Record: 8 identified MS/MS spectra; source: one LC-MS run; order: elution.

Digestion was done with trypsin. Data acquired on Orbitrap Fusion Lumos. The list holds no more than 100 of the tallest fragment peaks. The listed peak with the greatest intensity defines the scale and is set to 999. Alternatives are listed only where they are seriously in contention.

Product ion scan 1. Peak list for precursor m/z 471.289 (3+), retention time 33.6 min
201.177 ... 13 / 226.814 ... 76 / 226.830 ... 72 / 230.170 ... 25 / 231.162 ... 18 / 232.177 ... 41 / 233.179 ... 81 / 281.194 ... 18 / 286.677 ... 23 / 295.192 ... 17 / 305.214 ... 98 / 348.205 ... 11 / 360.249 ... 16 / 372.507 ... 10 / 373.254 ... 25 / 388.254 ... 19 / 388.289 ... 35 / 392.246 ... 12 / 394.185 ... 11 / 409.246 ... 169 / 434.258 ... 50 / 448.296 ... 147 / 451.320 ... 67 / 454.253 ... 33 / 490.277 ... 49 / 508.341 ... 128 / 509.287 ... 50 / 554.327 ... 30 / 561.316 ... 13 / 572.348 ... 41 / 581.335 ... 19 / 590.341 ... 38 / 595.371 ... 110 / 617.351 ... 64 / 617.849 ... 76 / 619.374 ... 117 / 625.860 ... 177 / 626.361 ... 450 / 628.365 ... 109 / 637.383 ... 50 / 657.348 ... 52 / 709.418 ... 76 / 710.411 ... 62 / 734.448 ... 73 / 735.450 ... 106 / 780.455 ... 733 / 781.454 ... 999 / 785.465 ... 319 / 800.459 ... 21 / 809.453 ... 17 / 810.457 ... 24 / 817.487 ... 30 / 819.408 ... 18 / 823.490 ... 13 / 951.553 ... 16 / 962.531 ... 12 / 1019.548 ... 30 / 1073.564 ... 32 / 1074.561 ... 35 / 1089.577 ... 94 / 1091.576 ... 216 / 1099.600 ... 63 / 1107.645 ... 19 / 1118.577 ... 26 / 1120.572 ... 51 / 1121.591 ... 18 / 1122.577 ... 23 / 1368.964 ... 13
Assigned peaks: 451.320 y1 | 508.341 y2 | 595.371 y3 | 710.411 y4 | 823.490 y5 | 951.553 y6 | 231.162 b1 2+ | 295.192 b2 2+ | 817.487 b4 | 409.246 b4 2+ | 572.348 b2-NH3 | 286.677 b2-NH3 2+ | 800.459 b4-NH3 | 305.214 whole tag
First choice: (tmtpro)-RQLDSGK(tmtpro)
Match confidence: fairly confident, 90%

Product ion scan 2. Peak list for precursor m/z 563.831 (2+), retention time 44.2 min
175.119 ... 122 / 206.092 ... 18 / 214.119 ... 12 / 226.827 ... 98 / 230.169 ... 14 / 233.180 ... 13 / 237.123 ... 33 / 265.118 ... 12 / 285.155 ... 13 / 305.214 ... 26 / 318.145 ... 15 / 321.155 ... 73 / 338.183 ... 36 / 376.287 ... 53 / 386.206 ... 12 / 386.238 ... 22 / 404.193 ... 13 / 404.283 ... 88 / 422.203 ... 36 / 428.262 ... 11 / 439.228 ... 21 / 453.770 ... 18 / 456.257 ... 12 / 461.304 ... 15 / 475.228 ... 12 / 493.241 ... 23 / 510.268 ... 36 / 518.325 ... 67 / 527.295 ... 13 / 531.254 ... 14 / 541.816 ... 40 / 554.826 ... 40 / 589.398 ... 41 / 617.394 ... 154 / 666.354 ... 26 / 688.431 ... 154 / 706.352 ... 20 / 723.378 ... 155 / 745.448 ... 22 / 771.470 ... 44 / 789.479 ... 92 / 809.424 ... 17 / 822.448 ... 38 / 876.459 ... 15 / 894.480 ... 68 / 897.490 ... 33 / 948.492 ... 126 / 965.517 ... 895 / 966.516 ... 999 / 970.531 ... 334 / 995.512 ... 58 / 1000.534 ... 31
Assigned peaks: 175.119 y1 | 338.183 y2 | 439.228 y3 | 510.268 y4 | 666.354 y6 | 723.378 y7 | 404.283 b1 | 461.304 b2 | 518.325 b3 | 617.394 b4 | 688.431 b5 | 789.479 b6 | 321.155 y2-NH3 | 422.203 y3-NH3 | 493.241 y4-NH3 | 706.352 y7-NH3 | 771.470 b6-H2O | 376.287 a1 | 589.398 a4 | 554.826 p-H2O 2+ | 214.119 internal GGV | 285.155 internal GGVA | 305.214 whole tag
First choice: (tmtpro)-VGGVATYR
Match confidence: confident, 99%

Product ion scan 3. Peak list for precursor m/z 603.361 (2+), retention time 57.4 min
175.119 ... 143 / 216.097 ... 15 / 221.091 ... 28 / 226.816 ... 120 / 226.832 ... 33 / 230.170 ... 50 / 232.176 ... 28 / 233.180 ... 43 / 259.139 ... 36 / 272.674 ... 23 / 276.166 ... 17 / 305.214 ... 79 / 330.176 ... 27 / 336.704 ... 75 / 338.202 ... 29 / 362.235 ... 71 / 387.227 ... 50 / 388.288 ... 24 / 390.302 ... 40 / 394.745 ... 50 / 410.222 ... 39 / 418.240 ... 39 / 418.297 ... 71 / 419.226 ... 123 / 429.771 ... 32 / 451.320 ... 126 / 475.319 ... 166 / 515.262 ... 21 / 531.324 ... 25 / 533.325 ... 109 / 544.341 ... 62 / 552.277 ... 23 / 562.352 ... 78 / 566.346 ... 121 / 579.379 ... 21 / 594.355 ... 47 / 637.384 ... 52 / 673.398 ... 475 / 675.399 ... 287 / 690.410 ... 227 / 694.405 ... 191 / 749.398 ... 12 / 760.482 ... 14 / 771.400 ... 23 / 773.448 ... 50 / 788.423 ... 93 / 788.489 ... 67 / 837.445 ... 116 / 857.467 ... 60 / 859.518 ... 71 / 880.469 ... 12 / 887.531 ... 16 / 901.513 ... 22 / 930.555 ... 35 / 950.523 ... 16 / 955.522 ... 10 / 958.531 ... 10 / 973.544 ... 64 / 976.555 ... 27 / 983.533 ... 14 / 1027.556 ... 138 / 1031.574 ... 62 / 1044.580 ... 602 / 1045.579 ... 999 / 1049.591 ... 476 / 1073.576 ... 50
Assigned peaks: 175.119 y1 | 276.166 y2 | 418.240 y4 | 531.324 y5 | 673.398 y7 | 788.423 y8 | 418.297 b1 | 533.325 b2 | 675.399 b4 | 788.489 b5 | 859.518 b6 | 930.555 b7 | 259.139 y2-NH3 | 330.176 y3-NH3 | 771.400 y8-NH3 | 390.302 a1 | 760.482 a5 | 594.355 p-H2O 2+ | 305.214 whole tag
First choice: (tmtpro)-IDAAIAATR
Match confidence: confident, 99%
Likely interfering peptide: (tmtpro)-GISQM(ox)IYGADK(tmtpro) (3+), giving 451.320 y1 | 475.319 b2 | 562.352 b3 | 566.346 y2 | 637.384 y3 | 690.410 b4 | 694.405 y4 | 837.445 b5 | 857.467 y5 | 950.523 b6

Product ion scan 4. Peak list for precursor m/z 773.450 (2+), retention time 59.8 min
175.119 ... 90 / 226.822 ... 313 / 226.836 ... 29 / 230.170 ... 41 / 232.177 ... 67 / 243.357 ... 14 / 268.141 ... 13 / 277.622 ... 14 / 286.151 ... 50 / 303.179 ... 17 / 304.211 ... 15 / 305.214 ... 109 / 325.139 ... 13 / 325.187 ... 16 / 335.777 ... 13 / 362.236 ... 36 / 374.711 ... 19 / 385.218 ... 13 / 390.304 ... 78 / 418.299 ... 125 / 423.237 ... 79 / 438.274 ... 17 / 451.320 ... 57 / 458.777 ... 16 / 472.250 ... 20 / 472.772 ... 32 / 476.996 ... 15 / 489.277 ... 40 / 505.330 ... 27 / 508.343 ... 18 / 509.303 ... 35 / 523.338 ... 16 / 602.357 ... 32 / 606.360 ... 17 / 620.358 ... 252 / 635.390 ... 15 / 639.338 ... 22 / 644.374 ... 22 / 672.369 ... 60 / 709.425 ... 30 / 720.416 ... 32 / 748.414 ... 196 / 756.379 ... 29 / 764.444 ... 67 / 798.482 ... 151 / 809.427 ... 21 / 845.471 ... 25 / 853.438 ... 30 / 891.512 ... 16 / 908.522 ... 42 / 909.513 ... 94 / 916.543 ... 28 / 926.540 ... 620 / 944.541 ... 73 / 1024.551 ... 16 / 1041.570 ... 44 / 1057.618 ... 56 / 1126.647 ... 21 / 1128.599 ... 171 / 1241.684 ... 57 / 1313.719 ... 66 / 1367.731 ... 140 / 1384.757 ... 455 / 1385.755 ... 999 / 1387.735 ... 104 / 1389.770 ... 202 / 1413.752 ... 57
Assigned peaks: 175.119 y1 | 303.179 y2 | 489.277 y4 | 602.357 y5 | 798.482 y7 | 926.540 y8 | 1041.570 y9 | 1128.599 y10 | 418.299 b1 | 505.330 b2 | 620.358 b3 | 748.414 b4 | 845.471 b5 | 944.541 b6 | 1057.618 b7 | 286.151 y2-NH3 | 385.218 y3-NH3 | 472.250 y4-NH3 | 908.522 y8-H2O | 909.513 y8-NH3 | 1024.551 y9-NH3 | 1126.647 b8-H2O | 390.304 a1 | 720.416 a4 | 916.543 a6 | 764.444 p-H2O 2+ | 325.187 internal QPV | 438.274 internal QPVL | 305.214 whole tag
First choice: (tmtpro)-LSDQPVLSVQR
Match confidence: confident, 99%

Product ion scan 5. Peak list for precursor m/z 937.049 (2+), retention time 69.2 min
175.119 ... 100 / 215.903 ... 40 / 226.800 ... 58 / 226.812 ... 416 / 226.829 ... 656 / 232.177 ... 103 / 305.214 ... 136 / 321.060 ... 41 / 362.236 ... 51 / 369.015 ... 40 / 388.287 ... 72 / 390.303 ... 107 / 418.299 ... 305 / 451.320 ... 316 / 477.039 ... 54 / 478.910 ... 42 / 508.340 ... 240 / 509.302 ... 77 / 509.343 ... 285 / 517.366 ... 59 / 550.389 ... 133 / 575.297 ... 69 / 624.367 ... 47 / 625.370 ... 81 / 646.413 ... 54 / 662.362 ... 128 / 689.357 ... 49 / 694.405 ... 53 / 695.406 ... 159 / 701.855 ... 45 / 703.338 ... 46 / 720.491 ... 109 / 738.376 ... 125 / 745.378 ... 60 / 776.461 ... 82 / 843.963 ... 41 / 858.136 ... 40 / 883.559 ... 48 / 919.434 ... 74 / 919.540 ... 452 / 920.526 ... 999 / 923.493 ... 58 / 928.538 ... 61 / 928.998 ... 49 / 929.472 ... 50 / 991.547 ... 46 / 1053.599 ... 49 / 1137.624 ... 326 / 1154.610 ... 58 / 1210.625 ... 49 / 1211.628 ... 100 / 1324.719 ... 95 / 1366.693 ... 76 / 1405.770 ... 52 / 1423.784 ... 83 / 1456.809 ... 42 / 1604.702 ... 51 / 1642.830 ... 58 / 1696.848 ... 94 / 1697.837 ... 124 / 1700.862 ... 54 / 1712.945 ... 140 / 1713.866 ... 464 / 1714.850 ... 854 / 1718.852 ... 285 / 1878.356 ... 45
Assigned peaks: 451.320 y1 | 550.389 y2 | 720.491 y4 | 883.559 y5 | 418.299 b1 | 517.366 b2 | 646.413 b3 | 1210.625 b8 | 390.303 a1 | 928.538 p-NH3 2+ | 305.214 whole tag
First choice: (tmtpro)-IVEENTYGIVK(tmtpro)
Match confidence: fairly confident, 90%
Likely interfering peptide: (tmtpro)-GFGGDTLNTSVYIAR (2+), giving 175.119 y1 | 509.302 b2 | 738.376 b5 | 923.493 y8 | 1137.624 y10 | 1366.693 y13

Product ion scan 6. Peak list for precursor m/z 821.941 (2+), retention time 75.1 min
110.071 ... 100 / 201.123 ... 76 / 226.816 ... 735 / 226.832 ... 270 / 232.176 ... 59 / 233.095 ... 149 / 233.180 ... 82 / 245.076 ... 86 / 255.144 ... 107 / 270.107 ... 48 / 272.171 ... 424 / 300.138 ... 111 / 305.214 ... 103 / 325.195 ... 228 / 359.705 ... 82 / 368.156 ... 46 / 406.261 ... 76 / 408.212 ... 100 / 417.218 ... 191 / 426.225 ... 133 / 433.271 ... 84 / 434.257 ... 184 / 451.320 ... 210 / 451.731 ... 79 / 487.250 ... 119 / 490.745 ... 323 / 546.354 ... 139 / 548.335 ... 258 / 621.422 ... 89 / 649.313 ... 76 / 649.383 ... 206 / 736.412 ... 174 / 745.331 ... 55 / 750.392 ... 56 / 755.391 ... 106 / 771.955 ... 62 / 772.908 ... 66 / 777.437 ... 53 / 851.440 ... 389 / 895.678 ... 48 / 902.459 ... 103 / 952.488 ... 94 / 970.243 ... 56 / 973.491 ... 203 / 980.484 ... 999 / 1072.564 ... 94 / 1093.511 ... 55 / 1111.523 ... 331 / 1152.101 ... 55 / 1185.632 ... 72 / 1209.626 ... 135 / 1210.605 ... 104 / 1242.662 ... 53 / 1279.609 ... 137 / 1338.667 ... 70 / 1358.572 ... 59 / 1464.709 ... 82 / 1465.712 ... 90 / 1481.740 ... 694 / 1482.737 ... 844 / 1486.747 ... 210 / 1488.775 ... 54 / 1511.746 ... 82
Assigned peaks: 272.171 y2 | 1209.626 y11 | 434.257 b1 | 755.391 b4 | 902.459 b5 | 973.491 b6 | 1072.564 b7 | 1242.662 b9 | 255.144 y2-NH3 | 406.261 a1 | 305.214 whole tag
First choice: (tmtpro)-ESYAFAVLGEPR
Match confidence: fairly confident, 90%

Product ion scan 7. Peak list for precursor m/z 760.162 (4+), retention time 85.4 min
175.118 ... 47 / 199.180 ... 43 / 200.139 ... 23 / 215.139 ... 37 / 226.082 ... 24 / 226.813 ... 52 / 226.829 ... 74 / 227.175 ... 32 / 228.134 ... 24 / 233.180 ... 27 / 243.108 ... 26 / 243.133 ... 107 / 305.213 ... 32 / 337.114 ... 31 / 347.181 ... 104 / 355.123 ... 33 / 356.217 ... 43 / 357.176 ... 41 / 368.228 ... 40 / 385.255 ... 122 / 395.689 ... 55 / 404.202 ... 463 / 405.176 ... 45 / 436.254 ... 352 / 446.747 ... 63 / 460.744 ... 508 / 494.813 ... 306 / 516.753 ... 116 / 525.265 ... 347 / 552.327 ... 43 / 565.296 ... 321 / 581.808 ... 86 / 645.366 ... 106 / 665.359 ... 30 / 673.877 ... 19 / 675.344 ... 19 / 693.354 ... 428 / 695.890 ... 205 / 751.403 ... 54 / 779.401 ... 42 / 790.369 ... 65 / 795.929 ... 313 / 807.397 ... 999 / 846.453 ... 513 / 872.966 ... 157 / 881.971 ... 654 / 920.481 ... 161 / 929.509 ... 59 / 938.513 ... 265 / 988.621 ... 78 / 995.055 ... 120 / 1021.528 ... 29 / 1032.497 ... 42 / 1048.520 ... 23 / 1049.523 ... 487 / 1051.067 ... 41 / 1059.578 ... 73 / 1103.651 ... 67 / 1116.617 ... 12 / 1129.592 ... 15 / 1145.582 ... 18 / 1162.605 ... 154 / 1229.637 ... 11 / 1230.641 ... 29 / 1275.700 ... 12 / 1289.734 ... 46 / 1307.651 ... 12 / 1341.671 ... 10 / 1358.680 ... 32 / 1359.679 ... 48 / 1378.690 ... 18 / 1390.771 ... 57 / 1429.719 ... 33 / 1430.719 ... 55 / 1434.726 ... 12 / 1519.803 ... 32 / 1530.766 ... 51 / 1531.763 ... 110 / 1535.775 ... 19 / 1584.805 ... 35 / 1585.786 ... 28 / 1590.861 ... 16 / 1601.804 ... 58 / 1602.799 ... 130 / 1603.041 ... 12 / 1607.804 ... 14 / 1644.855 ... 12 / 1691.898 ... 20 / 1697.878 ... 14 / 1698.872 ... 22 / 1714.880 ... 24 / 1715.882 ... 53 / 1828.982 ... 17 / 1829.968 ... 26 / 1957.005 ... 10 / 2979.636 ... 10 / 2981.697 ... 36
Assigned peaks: 175.118 y1 | 385.255 y3 | 988.621 y6 | 494.813 y6 2+ | 1103.651 y7 | 552.327 y7 2+ | 1289.734 y8 | 645.366 y8 2+ | 1390.771 y9 | 695.890 y9 2+ | 1519.803 y10 | 1590.861 y11 | 795.929 y11 2+ | 1691.898 y12 | 846.453 y12 2+ | 881.971 y13 2+ | 938.513 y14 2+ | 995.055 y15 2+ | 1059.578 y16 2+ | 436.254 b1 | 565.296 b2 | 693.354 b3 | 807.397 b4 | 920.481 b5 | 1049.523 b6 | 1162.605 b7 | 1275.700 b8 | 368.228 y3-NH3 | 751.403 y10-H2O 2+ | 872.966 y13-H2O 2+ | 929.509 y14-H2O 2+ | 1051.067 y16-NH3 2+ | 675.344 b3-H2O | 790.369 b4-NH3 | 1032.497 b6-NH3 | 1145.582 b7-NH3 | 665.359 a3 | 779.401 a4 | 1021.528 a6 | 199.180 internal LL-CO | 200.139 internal NL-CO | 215.139 internal LE-CO | 227.175 internal LL | 228.134 internal NL | 243.108 internal QN | 243.133 internal LE | 356.217 internal LEL | 357.176 internal NLE | 305.213 whole tag
First choice: (tmtpro)-MEQNLELLATAETWDNGK(tmtpro)PIR
Match confidence: confident, 99%

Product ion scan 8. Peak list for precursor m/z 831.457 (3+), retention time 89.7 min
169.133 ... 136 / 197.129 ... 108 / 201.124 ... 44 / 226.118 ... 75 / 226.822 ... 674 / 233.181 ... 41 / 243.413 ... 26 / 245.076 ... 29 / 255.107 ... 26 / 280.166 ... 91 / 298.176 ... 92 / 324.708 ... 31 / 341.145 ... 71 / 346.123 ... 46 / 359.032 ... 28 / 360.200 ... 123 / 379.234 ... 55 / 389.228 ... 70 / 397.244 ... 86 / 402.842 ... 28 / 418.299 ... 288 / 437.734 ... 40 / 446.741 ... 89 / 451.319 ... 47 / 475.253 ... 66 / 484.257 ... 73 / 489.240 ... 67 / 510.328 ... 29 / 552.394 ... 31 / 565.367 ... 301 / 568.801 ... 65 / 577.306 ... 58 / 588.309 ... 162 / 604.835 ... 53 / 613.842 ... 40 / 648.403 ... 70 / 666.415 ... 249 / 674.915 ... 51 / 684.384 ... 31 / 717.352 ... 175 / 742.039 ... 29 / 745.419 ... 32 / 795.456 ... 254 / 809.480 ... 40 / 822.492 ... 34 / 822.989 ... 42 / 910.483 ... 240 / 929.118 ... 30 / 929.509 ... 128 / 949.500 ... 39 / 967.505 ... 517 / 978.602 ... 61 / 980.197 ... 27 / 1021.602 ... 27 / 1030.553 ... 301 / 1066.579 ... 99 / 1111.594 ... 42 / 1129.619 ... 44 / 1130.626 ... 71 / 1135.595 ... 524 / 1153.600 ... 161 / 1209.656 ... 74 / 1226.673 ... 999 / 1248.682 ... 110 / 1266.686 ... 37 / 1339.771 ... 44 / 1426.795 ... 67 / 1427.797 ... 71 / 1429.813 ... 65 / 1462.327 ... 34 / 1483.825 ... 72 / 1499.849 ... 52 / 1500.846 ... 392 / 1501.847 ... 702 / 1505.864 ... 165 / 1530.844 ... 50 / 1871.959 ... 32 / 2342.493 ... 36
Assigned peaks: 360.200 y3 | 489.240 y4 | 588.309 y5 | 717.352 y6 | 929.509 y8 | 1030.553 y9 | 1129.619 y10 | 1226.673 y11 | 613.842 y11 2+ | 1339.771 y12 | 1426.795 y13 | 418.299 b1 | 565.367 b2 | 666.415 b3 | 795.456 b4 | 910.483 b5 | 967.505 b6 | 1066.579 b7 | 1153.600 b8 | 1266.686 b9 | 1209.656 y11-NH3 | 604.835 y11-H2O 2+ | 648.403 b3-H2O | 949.500 b6-H2O | 1135.595 b8-H2O | 1248.682 b9-H2O | 169.133 internal PV-CO | 197.129 internal PV | 201.124 internal SI | 245.076 internal ED | 280.166 internal SIP-H2O | 298.176 internal SIP | 346.123 internal TED | 397.244 internal VSIP | 510.328 internal PVTVI | 1427.797 y13 13C
First choice: (tmtpro)-IFTEDGVSIPVTVIEVEANR
Match confidence: confident, 99%